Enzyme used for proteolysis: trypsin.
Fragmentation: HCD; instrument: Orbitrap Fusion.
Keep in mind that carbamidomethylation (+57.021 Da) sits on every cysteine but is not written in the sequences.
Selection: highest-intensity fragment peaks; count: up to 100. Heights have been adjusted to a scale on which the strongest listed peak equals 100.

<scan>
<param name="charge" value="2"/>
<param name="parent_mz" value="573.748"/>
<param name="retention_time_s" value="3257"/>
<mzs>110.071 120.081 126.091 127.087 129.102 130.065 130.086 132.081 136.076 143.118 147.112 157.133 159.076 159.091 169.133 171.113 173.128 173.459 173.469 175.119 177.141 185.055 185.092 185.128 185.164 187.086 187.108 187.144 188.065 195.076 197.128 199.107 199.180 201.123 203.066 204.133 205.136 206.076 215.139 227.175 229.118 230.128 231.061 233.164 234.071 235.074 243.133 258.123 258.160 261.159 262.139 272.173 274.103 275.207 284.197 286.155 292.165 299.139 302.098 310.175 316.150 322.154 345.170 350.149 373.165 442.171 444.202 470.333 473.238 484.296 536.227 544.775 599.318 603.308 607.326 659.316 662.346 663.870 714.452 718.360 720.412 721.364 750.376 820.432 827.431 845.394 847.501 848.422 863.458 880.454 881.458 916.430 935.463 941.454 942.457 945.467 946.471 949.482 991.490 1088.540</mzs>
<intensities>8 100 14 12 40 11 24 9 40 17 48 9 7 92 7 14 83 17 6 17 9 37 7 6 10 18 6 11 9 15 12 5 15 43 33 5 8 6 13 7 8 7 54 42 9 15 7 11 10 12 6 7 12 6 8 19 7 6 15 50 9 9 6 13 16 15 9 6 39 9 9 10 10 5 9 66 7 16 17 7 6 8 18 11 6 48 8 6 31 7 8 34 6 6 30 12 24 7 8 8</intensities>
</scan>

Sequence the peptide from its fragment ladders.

The precursor is at m/z 573.748, its charge is 2+, and its neutral mass is 1145.481 Da.

The y ladder begins at 19.018 (water plus a proton) and is read from the C-terminus:
y1 147.112: +128.094 = K
y2 310.175: +163.063 = Y
y3 473.238: +163.063 = Y
y4 659.316: +186.078 = W
y5 845.394: +186.078 = W
y6 916.430: +71.036 = A
The whole peptide (MH+) lies 230.06 above the last y ion, matching a gap consistent with D + D

b series | from N-terminus | start H+ (1.007):
b2 231.061: +230.054 = a gap consistent with D + D
b3 302.098: +71.037 = A

The steps fix [gap 230.054]AWWYYK, where a mass stands for residues that they leave open.

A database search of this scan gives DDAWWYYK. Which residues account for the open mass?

230.054: DD, 230.054 by calculation
Calculated mass 1145.482 Da; observed 1145.481 Da.

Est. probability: 99%
Explained peaks: {"147.112": "y1 +K", "310.175": "y2 +Y", "473.238": "y3 +Y", "659.316": "y4 +W", "845.394": "y5 +W", "916.430": "y6 +A", "231.061": "b2 +DD", "302.098": "b3 +A", "129.102": "y1-H2O", "130.086": "y1-NH3", "292.165": "y2-H2O", "203.066": "a2", "274.103": "a3", "444.202": "internal AWW", "536.227": "internal WWY", "136.076": "immonium Y", "159.091": "immonium W"}